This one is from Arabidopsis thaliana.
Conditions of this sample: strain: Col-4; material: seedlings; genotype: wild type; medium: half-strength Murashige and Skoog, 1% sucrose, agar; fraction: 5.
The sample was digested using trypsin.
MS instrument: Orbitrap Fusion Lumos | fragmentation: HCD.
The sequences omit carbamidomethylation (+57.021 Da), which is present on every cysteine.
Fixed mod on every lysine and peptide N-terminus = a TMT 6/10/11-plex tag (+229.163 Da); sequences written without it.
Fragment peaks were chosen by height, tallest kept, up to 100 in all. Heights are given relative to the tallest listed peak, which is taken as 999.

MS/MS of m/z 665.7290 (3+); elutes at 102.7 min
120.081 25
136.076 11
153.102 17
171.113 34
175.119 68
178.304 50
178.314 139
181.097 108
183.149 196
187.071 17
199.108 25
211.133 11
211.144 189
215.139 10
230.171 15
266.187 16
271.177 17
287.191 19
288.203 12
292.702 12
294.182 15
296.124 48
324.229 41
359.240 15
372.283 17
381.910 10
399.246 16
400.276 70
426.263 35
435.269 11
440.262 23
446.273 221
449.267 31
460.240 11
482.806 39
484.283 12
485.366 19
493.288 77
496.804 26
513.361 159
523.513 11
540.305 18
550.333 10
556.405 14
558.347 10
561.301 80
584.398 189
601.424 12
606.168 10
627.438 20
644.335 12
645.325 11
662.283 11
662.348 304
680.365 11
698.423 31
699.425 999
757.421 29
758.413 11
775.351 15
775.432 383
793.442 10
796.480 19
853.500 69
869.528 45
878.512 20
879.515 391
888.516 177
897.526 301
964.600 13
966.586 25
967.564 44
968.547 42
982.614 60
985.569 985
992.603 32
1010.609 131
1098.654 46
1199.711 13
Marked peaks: 699.425 (b5); 985.569 (y9); 879.515 (b7-H2O); 775.432 (y7); 662.348 (y6); 897.526 (b7); 446.273 (y4); 183.149 (int(LP-CO)); 211.144 (int(LP)); 584.398 (b4); 888.516 (y8); 513.361 (b3); 1010.609 (b8); 181.097 (int(PT-H2O)); 561.301 (y5); 493.288 (y9++); 400.276 (b2); 175.119 (y1); 982.614 (a8); 1098.654 (y10); 869.528 (a7); 967.564 (y9-H2O); 968.547 (y9-NH3); 324.229 (int(LPL)); 171.113 (int(PT-CO)); 992.603 (b8-H2O); 757.421 (y7-H2O); 199.108 (int(PT)); 485.366 (a3); 796.480 (b6); 287.191 (b1); 540.305 (int(PLLTD)); 372.283 (a2); 271.177 (y2-NH3); 187.071 (int(AD)); 359.240 (y3); 230.171 (cleaved tag); 556.405 (a4); 1199.711 (y11); 484.283 (y9-H2O++); 288.203 (y2); 644.335 (y6-H2O); 758.413 (y7-NH3); 645.325 (y6-NH3); 215.139 (int(TL))
Candidate sequences:
- GLLADPTLPLLTDSALR [99%]
Modified residues: only the fixed ones; Formula: C87[13C]4H156N21[15N]O27; Calculated mass: 1994.1615 Da; Intensity explained: 87%; Cleavages seen: 16 of 16; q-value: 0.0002; Stretches of unproven order: none